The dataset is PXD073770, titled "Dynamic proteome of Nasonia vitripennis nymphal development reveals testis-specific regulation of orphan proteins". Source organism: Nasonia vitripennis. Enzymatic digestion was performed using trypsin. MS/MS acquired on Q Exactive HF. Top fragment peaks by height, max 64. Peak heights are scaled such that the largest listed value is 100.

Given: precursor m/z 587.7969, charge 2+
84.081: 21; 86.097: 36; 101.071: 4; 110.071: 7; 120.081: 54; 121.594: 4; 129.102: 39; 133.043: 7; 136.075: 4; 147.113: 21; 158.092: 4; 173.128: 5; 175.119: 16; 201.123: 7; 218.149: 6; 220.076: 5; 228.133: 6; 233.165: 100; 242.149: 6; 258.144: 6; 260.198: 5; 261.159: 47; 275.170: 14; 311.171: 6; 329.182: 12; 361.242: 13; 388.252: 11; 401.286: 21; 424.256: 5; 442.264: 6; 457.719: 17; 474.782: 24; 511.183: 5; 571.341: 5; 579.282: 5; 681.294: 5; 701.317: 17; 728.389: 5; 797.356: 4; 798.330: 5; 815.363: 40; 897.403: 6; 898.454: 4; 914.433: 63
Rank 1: FIVNGSHDASK
Match confidence: 0.90
Also possible: none close
Theoretical neutral mass: 1173.5778 Da | Precursor error: +1.2 ppm | Share of listed intensity explained: 69% | Bonds covered: 4 of 10 | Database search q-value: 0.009 | Protein: Eukaryotic translation initiation factor 5 (A0A7M7QHD9) | Organism: Nasonia vitripennis | Precursor neutral mass: 1173.579 Da | Stretches of unproven order: F1-I2, G5-S10
Fragment matches: [(84.08, "Imm-K-17"), (86.10, "Imm-L/I"), (110.07, "Imm-H"), (120.08, "Imm-F"), (129.10, "y1-18"), (147.11, "y1"), (233.17, "a2"), (261.16, "b2"), (457.72, "y9^2"), (579.28, "prec-17^2"), (701.32, "y7"), (797.36, "y8-18"), (798.33, "y8-17"), (815.36, "y8"), (897.40, "y9-17"), (914.43, "y9")]